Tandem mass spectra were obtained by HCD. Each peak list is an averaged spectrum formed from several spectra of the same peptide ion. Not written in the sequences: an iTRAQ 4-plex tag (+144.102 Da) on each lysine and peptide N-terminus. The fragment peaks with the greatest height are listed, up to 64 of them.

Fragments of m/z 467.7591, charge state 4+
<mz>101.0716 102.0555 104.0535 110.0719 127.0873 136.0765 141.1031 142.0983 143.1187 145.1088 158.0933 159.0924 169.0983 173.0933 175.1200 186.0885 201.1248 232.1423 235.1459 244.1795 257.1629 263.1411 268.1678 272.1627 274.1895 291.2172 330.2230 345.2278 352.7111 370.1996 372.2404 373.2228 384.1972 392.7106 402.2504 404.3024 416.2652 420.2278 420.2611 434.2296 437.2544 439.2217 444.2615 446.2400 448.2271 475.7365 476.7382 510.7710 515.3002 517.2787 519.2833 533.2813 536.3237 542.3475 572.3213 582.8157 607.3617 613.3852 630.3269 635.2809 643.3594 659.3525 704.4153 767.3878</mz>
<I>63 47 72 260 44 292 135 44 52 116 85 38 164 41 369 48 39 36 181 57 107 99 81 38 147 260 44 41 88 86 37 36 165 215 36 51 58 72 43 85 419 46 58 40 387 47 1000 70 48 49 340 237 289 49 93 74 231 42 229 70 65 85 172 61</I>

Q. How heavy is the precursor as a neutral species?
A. First m/z − 1.00728, then × 4: 1867.007 Da.

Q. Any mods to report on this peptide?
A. No modification to report.

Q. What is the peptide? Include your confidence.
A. VEAADHQGIVPAVYVR
Confidence: confident, 99%
Next best: none

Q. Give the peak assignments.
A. {"y1": 175.1200, "y2": 274.1895, "y3": 437.2544, "y4": 536.3237, "y5": 607.3617, "y6": 704.4153, "y6(2+)": 352.7111, "y7(2+)": 402.2504, "b1": 244.1795, "b2": 373.2228, "b3": 444.2615, "b4": 515.3002, "b5": 630.3269, "b6": 767.3878, "b6(2+)": 384.1972, "b7(2+)": 448.2271, "b8(2+)": 476.7382, "b9(2+)": 533.2813, "b10(2+)": 582.8157, "y1-17": 158.0933, "y2-17": 257.1629, "y3-17": 420.2278, "b7-18(2+)": 439.2217, "a2": 345.2278, "a3": 416.2652, "int. PA-28": 141.1031, "int. PA": 169.0983, "int. QG": 186.0885, "int. VY-28": 235.1459, "int. VY": 263.1411, "int. VPA": 268.1678, "Q immonium": 101.0716, "E immonium": 102.0555, "H immonium": 110.0719, "Y immonium": 136.0765, "whole tag": 145.1088}

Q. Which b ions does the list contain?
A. b1, b2, b3, b4, b5, b6, b7, b8, b9 and b10.

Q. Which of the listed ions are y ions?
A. y1, y2, y3, y4, y5, y6 and y7.

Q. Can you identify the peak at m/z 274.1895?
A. m/z 274.1895: y2, the last 2 residues (VR), charge 1+.